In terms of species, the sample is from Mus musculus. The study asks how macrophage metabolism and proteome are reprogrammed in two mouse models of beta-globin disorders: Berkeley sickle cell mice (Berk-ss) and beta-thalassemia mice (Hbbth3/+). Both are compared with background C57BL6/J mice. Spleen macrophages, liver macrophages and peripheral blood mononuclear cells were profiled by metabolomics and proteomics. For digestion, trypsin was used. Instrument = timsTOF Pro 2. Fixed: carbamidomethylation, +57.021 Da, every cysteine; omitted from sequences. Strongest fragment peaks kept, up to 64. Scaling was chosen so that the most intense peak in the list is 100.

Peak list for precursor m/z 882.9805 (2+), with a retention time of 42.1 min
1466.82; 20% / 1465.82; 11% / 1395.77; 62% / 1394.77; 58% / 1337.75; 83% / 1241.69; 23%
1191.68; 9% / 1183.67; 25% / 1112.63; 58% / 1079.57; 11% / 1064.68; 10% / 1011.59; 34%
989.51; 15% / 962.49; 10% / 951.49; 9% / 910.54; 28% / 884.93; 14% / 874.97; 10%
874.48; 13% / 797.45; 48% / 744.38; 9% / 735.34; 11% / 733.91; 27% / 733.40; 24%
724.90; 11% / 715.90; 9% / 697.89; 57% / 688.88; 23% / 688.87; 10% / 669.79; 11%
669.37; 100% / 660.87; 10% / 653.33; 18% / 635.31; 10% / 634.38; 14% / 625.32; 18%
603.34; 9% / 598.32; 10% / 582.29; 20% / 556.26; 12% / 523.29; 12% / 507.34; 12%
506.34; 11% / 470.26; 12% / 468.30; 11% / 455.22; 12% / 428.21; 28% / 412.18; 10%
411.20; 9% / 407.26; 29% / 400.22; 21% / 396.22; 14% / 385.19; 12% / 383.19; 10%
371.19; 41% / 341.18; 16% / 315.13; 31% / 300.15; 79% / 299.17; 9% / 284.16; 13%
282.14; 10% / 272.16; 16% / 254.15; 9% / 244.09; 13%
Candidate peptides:
1. DALAGPGATTLYQVFIK: 99%
Modified residues: none; Calculated mass: 1763.9458 Da; Error: +0.4 ppm; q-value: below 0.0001; From protein: Proto-oncogene vav (Vav1, P27870); Position in protein: 256-272; Protein's organism: Mus musculus; Residues the ladder does not order: D1-L3, P6-G7, F15-K17
Matched peaks: 669.37 is y(12)(2+) | 1337.75 is y(12) | 300.15 is b(3) | 1395.77 is y(13)+i | 1112.63 is y(9) | 1394.77 is y(13) | 697.89 is y(13)(2+) | 797.45 is y(6) | 371.19 is b(4) | 1011.59 is y(8) | 407.26 is y(3) | 428.21 is b(5) | 910.54 is y(7) | 733.91 is y(14)(2+)+i | 1183.67 is y(10) | 733.40 is y(14)(2+) | 688.88 is y(13)-18(2+) | 400.22 is a(5) | 582.29 is b(7) | 653.33 is b(8) | 272.16 is a(3) | 634.38 is y(5) | 1465.82 is y(14) | 506.34 is y(4) | 724.90 is y(14)-17(2+) | 635.31 is b(8)-18 | 282.14 is b(3)-18 | 660.87 is y(12)-17(2+)